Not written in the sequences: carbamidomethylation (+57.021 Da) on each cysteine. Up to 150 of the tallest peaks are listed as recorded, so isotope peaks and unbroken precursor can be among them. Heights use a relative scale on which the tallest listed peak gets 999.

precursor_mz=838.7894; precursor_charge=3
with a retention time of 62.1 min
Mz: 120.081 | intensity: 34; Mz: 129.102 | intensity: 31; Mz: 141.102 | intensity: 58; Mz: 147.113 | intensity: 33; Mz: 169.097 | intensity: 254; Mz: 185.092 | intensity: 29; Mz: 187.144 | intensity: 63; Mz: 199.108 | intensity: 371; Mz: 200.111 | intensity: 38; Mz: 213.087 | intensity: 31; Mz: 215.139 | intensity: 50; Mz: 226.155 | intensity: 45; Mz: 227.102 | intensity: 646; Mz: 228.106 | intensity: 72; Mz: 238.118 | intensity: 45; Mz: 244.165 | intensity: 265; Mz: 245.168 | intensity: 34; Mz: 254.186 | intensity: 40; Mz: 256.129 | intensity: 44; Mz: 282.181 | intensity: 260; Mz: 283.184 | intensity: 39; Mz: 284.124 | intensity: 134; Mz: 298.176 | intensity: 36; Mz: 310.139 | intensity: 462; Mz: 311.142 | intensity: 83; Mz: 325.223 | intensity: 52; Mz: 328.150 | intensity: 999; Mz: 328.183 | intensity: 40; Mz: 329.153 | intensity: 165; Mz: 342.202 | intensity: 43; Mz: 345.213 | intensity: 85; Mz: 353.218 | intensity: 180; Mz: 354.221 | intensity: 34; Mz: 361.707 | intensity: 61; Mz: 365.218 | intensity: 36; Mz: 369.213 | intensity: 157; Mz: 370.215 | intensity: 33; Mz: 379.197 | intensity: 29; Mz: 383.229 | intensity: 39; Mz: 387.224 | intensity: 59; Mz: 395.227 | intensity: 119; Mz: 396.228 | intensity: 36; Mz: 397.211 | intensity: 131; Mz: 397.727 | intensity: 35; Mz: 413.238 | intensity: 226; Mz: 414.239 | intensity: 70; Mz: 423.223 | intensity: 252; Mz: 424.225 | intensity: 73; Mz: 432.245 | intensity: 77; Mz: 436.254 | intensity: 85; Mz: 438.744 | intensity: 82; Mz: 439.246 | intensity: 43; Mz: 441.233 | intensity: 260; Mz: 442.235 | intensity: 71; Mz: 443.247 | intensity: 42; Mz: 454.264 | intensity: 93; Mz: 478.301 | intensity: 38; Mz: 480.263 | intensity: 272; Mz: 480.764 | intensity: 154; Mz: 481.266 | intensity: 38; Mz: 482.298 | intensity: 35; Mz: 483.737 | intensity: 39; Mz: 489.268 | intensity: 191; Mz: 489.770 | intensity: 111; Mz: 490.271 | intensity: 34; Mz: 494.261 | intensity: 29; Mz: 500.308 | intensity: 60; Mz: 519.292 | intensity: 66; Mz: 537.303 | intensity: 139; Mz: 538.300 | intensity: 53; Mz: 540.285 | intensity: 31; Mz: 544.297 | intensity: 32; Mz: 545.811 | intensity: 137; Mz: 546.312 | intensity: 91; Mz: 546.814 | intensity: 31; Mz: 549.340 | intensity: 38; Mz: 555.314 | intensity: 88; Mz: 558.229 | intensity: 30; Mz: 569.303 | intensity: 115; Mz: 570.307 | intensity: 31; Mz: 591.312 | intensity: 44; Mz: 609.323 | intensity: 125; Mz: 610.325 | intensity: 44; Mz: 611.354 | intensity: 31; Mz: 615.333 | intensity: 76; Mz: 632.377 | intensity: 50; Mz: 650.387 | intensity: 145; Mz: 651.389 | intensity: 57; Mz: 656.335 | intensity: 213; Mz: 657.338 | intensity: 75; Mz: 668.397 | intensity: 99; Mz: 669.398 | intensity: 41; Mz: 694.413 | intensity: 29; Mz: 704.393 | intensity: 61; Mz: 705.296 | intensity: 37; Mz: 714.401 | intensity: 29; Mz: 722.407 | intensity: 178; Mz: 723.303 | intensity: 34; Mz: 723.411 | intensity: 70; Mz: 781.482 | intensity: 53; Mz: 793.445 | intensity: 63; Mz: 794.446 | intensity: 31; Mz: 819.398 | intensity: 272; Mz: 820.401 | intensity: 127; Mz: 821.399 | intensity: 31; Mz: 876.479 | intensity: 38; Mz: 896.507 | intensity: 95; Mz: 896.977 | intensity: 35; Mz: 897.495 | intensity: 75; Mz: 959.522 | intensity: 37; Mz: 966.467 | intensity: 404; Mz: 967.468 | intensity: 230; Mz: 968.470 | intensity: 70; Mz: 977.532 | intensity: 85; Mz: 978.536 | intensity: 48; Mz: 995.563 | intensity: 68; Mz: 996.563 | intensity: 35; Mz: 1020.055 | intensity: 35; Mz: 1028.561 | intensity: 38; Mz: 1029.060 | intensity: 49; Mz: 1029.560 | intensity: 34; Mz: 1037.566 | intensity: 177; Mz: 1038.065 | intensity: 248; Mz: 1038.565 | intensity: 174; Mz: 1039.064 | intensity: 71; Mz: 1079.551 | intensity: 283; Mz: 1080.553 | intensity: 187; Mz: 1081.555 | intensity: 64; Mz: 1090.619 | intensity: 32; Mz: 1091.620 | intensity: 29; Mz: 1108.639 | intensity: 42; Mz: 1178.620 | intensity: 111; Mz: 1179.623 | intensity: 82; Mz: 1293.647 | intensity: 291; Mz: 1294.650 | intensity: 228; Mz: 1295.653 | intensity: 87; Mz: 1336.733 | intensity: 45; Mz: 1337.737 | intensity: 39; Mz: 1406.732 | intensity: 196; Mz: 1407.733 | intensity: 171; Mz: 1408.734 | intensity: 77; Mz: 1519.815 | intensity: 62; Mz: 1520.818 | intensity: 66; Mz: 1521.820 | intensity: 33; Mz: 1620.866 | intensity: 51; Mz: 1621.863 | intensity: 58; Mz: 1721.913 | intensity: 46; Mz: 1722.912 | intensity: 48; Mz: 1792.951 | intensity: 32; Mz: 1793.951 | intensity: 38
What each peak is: y1+ = 147.113; y2+ = 244.165; y3+ = 345.213; y4+ = 432.245; y5+ = 569.303; y6+ = 656.335; y7+ = 819.398; y8+ = 966.467; y8++ = 483.737; y9+ = 1079.551; y9++ = 540.285; y10+ = 1178.620; y11+ = 1293.647; y12+ = 1406.732; y13+ = 1519.815; y14+ = 1620.866; y15+ = 1721.913; y16+ = 1792.951; y16++ = 896.977; y19++ = 1037.566; b2+ = 227.102; b3+ = 328.150; b4+ = 441.233; b6+ = 609.323; b7+ = 722.407; b8+ = 793.445; b13+ = 1336.733; y1-H2O+ = 129.102; y2-H2O+ = 226.155; y3-NH3+ = 328.183; y19-H2O++ = 1028.561; b3-H2O+ = 310.139; b4-H2O+ = 423.223; b6-H2O+ = 591.312; b7-H2O+ = 704.393; b9-H2O+ = 876.479; b10-H2O+ = 977.532; b11-H2O+ = 1090.619; a2+ = 199.108; a4+ = 413.238; a7+ = 694.413; int(PA-CO) = 141.102; int(PA) = 169.097; int(TL-CO) = 187.144; int(TL) = 215.139; int(LPA) = 282.181; int(LID) = 342.202; int(PAIA) = 353.218; int(TLPA) = 383.229; int(IATT) = 387.224; int(LFY) = 424.225; int(TLID) = 443.247; int(PAIAT) = 454.264; int(PAIATT) = 555.314; immonium F = 120.081; a2+ isotope = 200.111; b2+ isotope = 228.106; y2+ isotope = 245.168; int(LPA) isotope = 283.184; b3-H2O+ isotope = 311.142; b3+ isotope = 329.153; int(PAIA) isotope = 354.221; a4+ isotope = 414.239; b4+ isotope = 442.235; y5+ isotope = 570.307; b6+ isotope = 610.325; y6+ isotope = 657.338; b7+ isotope = 723.411; b8+ isotope = 794.446; y7+ isotope = 820.401; y7+ 2nd isotope = 821.399; y8+ isotope = 967.468; y8+ 2nd isotope = 968.470; b10-H2O+ isotope = 978.536; y19-H2O++ isotope = 1029.060; y19-H2O++ 2nd isotope = 1029.560; y19++ isotope = 1038.065; y19++ 2nd isotope = 1038.565; y19++ 3rd isotope = 1039.064; y9+ isotope = 1080.553; y9+ 2nd isotope = 1081.555; b11-H2O+ isotope = 1091.620; y10+ isotope = 1179.623; y11+ isotope = 1294.650; y11+ 2nd isotope = 1295.653; b13+ isotope = 1337.737; y12+ isotope = 1407.733; y12+ 2nd isotope = 1408.734; y13+ isotope = 1520.818; y13+ 2nd isotope = 1521.820; y14+ isotope = 1621.863; y15+ isotope = 1722.912; y16+ isotope = 1793.951
Peptide: PETLPAIATTLIDVLFYSHSTPK (99%)
Mods: none | Monoisotopic mass: 2513.3417 Da | Mass error: +1.8 ppm | Backbone bonds with an ion: 20 of 22 | Protein: Cytosolic arginine sensor for mTORC1 subunit 1 (CASTOR1, Q8WTX7) | Residues: 191-213 | Taxon: Homo sapiens | Measured neutral mass: 2513.346 Da

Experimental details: This one is from Homo sapiens. Peptides were fragmented with HCD.